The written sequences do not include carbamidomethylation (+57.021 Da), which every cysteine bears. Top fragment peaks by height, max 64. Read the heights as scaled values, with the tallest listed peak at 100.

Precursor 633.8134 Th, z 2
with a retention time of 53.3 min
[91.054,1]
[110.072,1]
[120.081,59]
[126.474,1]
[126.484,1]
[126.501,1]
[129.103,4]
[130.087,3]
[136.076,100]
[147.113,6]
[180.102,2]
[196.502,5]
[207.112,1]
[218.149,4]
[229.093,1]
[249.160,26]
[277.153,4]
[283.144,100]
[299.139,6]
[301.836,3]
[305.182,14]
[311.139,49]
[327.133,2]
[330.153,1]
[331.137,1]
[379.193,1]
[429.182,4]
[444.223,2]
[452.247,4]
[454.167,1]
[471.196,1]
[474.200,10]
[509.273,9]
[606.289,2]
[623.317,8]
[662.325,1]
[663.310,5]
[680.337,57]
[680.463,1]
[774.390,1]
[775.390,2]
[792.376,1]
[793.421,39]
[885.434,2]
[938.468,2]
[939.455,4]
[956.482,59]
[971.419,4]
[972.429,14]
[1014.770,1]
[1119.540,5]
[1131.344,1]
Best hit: FYYLGNGFSAK, probability 99%
PTMs: none
Formula: C62H83N13O16
Cleavages seen: 10 of 10
Protein's organism: Sordaria macrospora
Measured neutral mass: 1265.612 Da
Peaks accounted for:
y1 +K	147.113
y2 +A	218.149
y3 +S	305.182
y4 +F	452.247
y5 +G	509.273
y6 +N	623.317
y7 +G	680.337
y8 +L	793.421
y9 +Y	956.482
y10 +Y	1119.540
b2 +FY	311.139
b3 +Y	474.200
y1-H2O	129.103
y1-NH3	130.087
y6-NH3	606.289
y7-H2O	662.325
y7-NH3	663.310
y9-H2O	938.468
y9-NH3	939.455
a2	283.144
internal-GNG	229.093
internal-YL-CO	249.160
internal-YL	277.153
internal-YY-CO	299.139
internal-YY	327.133
immonium F	120.081
immonium Y	136.076

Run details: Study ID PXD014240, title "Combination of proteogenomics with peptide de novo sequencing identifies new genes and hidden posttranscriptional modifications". The sample under study is from Sordaria macrospora. Conditions of this sample: strain: R19027 (wild type); genotype: wild type; genome: PRJNA391581; material: mycelium; time: 7 days; medium: BMM liquid medium; method: trypsin digestion, pH 8. The protease used was trypsin.